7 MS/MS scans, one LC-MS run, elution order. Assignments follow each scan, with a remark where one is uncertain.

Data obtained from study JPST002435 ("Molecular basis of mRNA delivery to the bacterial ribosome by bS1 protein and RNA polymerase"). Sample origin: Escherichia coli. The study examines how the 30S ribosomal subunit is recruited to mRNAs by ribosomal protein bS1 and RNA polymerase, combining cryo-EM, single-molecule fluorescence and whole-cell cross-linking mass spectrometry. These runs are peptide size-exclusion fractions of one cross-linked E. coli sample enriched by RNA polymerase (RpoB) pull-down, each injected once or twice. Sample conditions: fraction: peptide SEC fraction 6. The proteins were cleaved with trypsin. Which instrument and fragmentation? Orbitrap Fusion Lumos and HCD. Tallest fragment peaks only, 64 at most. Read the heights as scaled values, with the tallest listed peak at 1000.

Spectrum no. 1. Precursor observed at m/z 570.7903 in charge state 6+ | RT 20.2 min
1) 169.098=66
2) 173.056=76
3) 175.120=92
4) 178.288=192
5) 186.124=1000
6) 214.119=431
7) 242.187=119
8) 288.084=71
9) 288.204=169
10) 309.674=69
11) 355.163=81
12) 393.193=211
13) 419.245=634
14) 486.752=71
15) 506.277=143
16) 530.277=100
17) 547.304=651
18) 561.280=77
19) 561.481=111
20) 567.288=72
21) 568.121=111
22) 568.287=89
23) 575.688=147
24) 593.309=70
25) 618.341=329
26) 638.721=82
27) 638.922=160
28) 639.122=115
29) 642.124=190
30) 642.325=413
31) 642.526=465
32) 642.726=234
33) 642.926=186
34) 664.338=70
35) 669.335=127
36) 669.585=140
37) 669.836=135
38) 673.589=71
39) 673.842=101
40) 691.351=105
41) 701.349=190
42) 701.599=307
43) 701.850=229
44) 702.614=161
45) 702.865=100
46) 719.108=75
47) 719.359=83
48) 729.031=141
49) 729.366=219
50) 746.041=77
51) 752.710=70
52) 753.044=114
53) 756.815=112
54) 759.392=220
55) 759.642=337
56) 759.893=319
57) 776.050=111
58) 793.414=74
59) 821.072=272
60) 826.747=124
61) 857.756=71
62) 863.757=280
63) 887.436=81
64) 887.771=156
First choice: NVGDDLNEGKPTLPLLHAMHHGTPEQAQMIR (probable, 90%)
Chemical formula: C146H235N45O46S2; Precursor mass error: +3.1 ppm; Measured neutral mass: 3418.698 Da
Fragment annotation: y1 = 175.120, a2 = 186.124, b2 = 214.119, GDD internal = 288.084, y2 = 288.204, y5 2+ = 309.674, PEQ internal = 355.163, y3 = 419.245, y8 2+ = 486.752, y4-NH3 = 530.277, y4 = 547.304, y5 = 618.341, y21 3+ = 793.414

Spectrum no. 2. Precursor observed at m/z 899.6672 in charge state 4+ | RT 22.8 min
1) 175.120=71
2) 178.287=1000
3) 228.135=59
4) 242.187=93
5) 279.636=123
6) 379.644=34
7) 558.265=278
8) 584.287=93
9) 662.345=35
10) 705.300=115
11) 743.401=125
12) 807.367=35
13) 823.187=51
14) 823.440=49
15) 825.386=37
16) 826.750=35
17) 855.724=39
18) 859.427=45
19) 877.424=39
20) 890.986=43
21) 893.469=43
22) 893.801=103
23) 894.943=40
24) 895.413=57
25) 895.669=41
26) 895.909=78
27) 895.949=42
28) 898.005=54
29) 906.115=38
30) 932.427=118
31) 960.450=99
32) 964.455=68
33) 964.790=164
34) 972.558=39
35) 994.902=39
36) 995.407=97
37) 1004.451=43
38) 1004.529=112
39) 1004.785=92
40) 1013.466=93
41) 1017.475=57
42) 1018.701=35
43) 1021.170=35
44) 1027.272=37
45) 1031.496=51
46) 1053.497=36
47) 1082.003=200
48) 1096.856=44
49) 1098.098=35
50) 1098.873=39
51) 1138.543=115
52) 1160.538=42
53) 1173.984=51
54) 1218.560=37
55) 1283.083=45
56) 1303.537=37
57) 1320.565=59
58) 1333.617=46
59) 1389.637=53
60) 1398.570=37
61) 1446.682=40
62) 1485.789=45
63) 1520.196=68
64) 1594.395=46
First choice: AHQALYTHHLLESTDSDWGIC(+57.02)EVNLM(+15.99)PGNDR (probable, 90%)
Chemical formula: C153H231N45O52S2; Precursor mass error: +3.9 ppm; Measured neutral mass: 3594.640 Da
Fragment annotation: y1 = 175.120, y5 2+ = 279.636, y5 = 558.265, y6 = 705.300, b22 3+ = 855.724, b15 2+ = 859.427, precursor-NH3 4+ = 895.413, precursor-NH3 4+ 13C = 895.669, y8 = 932.427, b17 2+ = 960.450, b25 3+ = 964.455, b25 3+ 13C = 964.790, b26 3+ = 1013.466, y9 = 1031.496, b18 2+ = 1053.497, b19 2+ = 1082.003, b20 2+ = 1138.543, y10 = 1160.538, b21 2+ = 1218.560, b22 2+ = 1283.083, y11-NH3 = 1303.537, y11 = 1320.565, b24 2+ = 1389.637

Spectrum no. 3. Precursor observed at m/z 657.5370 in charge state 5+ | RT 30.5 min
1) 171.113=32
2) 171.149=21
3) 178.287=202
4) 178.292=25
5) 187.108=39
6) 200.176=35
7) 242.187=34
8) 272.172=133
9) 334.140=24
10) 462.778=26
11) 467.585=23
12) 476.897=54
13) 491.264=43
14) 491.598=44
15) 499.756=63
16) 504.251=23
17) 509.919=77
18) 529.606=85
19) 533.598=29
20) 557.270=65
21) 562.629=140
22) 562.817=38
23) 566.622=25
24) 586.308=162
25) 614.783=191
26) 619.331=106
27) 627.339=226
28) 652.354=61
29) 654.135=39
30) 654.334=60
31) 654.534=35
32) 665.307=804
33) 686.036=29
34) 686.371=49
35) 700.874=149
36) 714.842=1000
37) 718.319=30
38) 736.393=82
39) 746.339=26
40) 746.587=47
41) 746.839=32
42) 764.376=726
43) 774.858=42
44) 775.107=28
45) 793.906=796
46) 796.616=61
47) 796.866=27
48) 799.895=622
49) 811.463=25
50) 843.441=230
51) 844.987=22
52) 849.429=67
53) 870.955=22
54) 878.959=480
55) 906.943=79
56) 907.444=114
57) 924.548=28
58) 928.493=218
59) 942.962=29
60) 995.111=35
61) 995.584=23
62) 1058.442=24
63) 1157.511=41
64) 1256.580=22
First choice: GKRPLMGAIAEEFADVAVVTDDNPRTEEPR (confident, 99%)
Chemical formula: C140H227N41O48S; Precursor mass error: +5.6 ppm; Measured neutral mass: 3282.649 Da
Fragment annotation: VA internal = 171.113, y2 = 272.172, FAD internal = 334.140, b9 2+ = 462.778, b13 3+ = 467.585, y12 3+ = 476.897, b14 3+ = 491.264, b14 3+ 13C = 491.598, y8 2+ = 499.756, y13 3+ = 509.919, b15 3+ = 529.606, y14 3+ = 533.598, y9 2+ = 557.270, b16 3+ = 562.629, b11 2+ = 562.817, y15 3+ = 566.622, b17 3+ = 586.308, y10 2+ = 614.783, b18 3+ = 619.331, b12 2+ = 627.339, b19 3+ = 652.354, precursor-NH3 5+ = 654.135, precursor-NH3 5+ 13C = 654.334, precursor-NH3 5+ 13C2 = 654.534, y11 2+ = 665.307, b20 3+ = 686.036, b20 3+ 13C = 686.371, b13 2+ = 700.874, y12 2+ = 714.842, b14 2+ = 736.393, y13 2+ = 764.376, b15 2+ = 793.906, y14 2+ = 799.895, b8 = 811.463, b16 2+ = 843.441, y15 2+ = 849.429, b17 2+ = 878.959, y16 2+ = 906.943, y16 2+ 13C = 907.444, b9 = 924.548, b18 2+ = 928.493, b10 = 995.584

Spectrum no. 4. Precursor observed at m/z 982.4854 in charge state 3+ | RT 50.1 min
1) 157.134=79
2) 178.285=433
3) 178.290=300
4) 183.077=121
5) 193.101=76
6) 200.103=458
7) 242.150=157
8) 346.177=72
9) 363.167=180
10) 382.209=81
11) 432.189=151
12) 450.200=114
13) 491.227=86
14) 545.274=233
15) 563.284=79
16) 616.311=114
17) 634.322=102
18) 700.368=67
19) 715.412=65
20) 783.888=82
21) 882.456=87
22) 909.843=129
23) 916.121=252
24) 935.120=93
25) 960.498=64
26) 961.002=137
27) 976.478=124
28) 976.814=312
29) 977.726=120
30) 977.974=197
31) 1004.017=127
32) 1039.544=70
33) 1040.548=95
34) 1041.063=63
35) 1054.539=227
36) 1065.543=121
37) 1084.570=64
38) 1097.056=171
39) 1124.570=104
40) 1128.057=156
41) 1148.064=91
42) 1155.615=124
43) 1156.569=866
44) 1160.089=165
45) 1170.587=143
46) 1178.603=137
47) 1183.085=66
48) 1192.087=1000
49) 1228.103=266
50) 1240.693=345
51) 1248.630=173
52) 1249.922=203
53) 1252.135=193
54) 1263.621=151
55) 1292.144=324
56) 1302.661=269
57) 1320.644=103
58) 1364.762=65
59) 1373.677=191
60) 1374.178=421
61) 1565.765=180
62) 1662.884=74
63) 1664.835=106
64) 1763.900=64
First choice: AQYSIAGM(+15.99)TSGVVVGTDHAAEAITGFFTK (confident, 99%)
Chemical formula: C130H201N33O43S; Precursor mass error: +2.3 ppm; Measured neutral mass: 2944.434 Da
Fragment annotation: b2-NH3 = 183.077, b2 = 200.103, IAG internal = 242.150, b3 = 363.167, b4-H2O = 432.189, b4 = 450.200, b5-H2O = 545.274, b5 = 563.284, b6-H2O = 616.311, b6 = 634.322, y6 = 700.368, y17 2+ = 882.456, y27 3+ = 916.121, y19 2+ = 960.498, y19 2+ 13C = 961.002, precursor-H2O 3+ = 976.478, precursor-NH3 3+ = 976.814, y20 2+ = 1004.017, y21 2+ = 1054.539, y10 = 1084.570, y23-CH4SO 2+ = 1124.570, y22 2+ = 1128.057, y23-NH3 2+ = 1148.064, y11 = 1155.615, y23 2+ = 1156.569, y24-CH4SO 2+ = 1160.089, y24-H2O 2+ = 1183.085, y24 2+ = 1192.087, y25 2+ = 1248.630, y26 2+ = 1292.144, y27 2+ = 1373.677, y27 2+ 13C = 1374.178, y15 = 1565.765, y16 = 1664.835, y17 = 1763.900

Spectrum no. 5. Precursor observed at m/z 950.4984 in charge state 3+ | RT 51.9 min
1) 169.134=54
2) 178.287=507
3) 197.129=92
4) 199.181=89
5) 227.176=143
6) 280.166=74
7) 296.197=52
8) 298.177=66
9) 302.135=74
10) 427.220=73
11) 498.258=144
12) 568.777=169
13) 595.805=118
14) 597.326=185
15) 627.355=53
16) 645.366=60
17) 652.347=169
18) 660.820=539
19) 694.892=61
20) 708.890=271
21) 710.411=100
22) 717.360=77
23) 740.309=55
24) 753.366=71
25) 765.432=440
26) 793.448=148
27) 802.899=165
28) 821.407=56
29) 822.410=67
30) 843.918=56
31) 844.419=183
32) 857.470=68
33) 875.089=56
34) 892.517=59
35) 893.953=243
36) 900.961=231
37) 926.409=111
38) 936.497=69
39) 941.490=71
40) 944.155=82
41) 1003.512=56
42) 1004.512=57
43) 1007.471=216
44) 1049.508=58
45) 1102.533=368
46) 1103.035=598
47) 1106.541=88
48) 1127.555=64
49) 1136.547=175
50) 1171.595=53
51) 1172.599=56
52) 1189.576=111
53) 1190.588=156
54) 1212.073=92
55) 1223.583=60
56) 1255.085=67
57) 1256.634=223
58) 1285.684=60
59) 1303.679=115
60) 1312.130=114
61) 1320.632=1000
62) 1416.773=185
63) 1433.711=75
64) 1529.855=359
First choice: VQQMIHPGVEALLLPSPISVEM(+15.99)SAMR (possible, 55%); alternatively VQQMIHPGVEALLLPSPISVEMSAM(+15.99)R (unlikely, 30%)
Measured neutral mass: 2848.473 Da
Fragment annotation, taking the likeliest candidate: LL-CO internal = 199.181, LL internal = 227.176, LPS-H2O internal = 280.166, LPS internal = 298.177, y10 2+ = 568.777, b11 2+ = 595.805, b12 2+ = 652.347, y12 2+ = 660.820, b13 2+ = 708.890, y13 2+ = 717.360, y6 = 740.309, b14 2+ = 765.432, b16 2+ = 857.470, y8 = 926.409, b10-NH3 = 1102.533, y10 = 1136.547, b11-H2O = 1172.599, y11 = 1223.583, y12-CH4SO = 1256.634, b12-H2O = 1285.684, b12 = 1303.679, y12 = 1320.632, b13 = 1416.773, y13 = 1433.711, b14 = 1529.855

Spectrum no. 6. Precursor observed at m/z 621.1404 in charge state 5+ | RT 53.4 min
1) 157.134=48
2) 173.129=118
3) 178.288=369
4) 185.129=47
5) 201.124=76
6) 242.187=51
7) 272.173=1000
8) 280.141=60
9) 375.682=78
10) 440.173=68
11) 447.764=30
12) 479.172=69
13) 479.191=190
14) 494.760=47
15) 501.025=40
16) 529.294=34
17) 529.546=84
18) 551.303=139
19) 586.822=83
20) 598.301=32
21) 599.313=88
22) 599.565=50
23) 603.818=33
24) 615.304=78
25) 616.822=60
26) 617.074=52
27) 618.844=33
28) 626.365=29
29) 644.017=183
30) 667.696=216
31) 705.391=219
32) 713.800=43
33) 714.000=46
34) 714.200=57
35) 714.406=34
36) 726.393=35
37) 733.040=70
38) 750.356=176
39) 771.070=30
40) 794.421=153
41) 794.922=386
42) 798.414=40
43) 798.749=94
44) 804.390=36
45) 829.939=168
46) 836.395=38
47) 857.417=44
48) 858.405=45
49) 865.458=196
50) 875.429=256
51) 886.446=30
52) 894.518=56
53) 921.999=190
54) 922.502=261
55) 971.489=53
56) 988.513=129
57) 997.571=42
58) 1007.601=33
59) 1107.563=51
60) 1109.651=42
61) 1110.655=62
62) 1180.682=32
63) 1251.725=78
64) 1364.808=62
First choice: TVINFDNAIIAAGSRPIQLPFIPHEDPR (probable, 90%)
Chemical formula: C141H221N39O40; Precursor mass error: +6.4 ppm; Measured neutral mass: 3100.666 Da
Fragment annotation: a2 = 173.129, b2 = 201.124, y2 = 272.173, y6 2+ = 375.682, PHED internal = 479.191, y17 3+ = 644.017, y18 3+ = 667.696, y19 3+ = 705.391, y6 = 750.356, b7 = 804.390, b8-H2O = 857.417, b8-NH3 = 858.405, b8 = 875.429, b9-NH3 = 971.489, b9 = 988.513, y9 = 1107.563

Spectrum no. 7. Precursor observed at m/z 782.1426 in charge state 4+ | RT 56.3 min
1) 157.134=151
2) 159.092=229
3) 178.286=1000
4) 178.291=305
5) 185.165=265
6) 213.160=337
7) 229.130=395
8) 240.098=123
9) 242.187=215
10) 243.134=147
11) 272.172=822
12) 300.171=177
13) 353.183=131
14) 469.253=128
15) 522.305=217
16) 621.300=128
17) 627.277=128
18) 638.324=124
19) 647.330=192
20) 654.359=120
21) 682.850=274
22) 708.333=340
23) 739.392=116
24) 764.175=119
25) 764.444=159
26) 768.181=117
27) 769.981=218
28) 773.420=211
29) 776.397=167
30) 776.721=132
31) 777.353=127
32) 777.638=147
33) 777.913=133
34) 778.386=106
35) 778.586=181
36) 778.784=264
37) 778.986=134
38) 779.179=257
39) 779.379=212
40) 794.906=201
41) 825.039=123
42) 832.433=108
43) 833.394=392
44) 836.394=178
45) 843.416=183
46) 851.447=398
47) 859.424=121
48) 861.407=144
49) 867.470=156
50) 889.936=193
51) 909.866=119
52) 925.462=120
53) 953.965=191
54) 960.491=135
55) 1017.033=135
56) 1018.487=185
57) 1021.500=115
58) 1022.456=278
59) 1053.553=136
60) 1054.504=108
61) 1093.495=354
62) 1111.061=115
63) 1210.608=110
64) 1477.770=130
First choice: IVMPPKPDENTAALWQQLADAQSSFDPR (probable, 90%)
Chemical formula: C138H213N37O44S; Precursor mass error: +4.0 ppm; Measured neutral mass: 3124.541 Da
Fragment annotation: immonium W = 159.092, a2 = 185.165, b2 = 213.160, y2 = 272.172, y5 = 621.300, b12-H2O 2+ = 638.324, b12 2+ = 647.330, b13 2+ = 682.850, y6 = 708.333, b14 2+ = 739.392, precursor-H2O 4+ = 777.638, b15 2+ = 832.433, y7 = 836.394, b17 2+ = 960.491, b18 2+ = 1017.033, y9 = 1022.456, y10 = 1093.495, b14 = 1477.770